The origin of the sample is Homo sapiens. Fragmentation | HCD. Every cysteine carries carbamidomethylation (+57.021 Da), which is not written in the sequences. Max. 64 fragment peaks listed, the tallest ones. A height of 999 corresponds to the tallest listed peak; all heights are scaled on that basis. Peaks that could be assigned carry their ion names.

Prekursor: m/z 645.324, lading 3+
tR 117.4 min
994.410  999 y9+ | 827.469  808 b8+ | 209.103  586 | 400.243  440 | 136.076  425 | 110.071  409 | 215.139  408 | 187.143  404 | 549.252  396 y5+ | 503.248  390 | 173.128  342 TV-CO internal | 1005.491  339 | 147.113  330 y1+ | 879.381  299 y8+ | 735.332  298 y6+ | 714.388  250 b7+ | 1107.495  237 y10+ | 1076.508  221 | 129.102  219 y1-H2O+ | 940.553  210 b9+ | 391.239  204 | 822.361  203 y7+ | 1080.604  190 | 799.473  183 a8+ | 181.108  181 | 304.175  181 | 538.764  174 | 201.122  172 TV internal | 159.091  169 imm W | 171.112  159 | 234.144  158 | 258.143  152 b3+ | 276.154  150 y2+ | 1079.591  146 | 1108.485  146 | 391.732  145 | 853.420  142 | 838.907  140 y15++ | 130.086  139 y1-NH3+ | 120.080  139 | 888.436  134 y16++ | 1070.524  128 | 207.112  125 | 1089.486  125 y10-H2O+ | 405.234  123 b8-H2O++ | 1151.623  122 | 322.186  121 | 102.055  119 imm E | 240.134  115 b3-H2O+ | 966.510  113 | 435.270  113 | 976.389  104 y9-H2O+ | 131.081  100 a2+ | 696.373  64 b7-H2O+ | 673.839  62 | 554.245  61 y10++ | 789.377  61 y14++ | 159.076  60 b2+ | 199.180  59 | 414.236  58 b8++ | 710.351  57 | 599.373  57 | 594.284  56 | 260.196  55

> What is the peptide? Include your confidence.
GTVVRNSLLN[Deamidated]GSWGSEEK (99%)

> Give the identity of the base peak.
The signal at m/z 994.410 is annotated y9+: the last 9 residues (NGSWGSEEK), charge 1+.